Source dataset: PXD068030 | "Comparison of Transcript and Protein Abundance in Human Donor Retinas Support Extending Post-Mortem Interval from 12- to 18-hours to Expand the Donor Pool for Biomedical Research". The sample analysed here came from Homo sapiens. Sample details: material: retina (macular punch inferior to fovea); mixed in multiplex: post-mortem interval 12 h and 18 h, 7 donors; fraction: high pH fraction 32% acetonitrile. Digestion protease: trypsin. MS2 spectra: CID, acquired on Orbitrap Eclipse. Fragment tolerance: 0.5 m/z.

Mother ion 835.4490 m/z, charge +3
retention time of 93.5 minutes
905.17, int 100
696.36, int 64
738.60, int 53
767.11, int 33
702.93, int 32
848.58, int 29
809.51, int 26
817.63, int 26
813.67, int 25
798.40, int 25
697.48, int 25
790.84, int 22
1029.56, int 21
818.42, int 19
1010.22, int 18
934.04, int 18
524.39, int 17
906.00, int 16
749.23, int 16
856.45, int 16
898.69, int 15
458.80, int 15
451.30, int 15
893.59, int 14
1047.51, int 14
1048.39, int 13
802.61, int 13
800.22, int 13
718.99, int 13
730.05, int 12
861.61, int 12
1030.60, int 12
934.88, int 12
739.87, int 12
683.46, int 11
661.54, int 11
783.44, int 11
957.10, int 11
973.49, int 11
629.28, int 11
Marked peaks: 696.36 = y6, 809.51 = y7, 1029.56 = y9, 458.80 = b5++, 1047.51 = b6, 524.39 = b6++, 702.93 = b9++, 738.60 = b10++, 767.11 = b11++, 848.58 = b12++, 905.17 = b13++, 1010.22 = b15++, 697.48 = y6 M+1, 1030.60 = y9 M+1
Sequence: (+304.21)-VHM(+15.99)EVMPLFAGYLPLPDVR (80%); alternatively (+304.21)-VHMEVM(+15.99)PLFAGYLPLPDVR (15%)
The site of the modification is ambiguous.
Source protein: Trafficking protein particle complex subunit 10 (TRAPPC10, P48553); Protein positions: 1145-1163; Species: Homo sapiens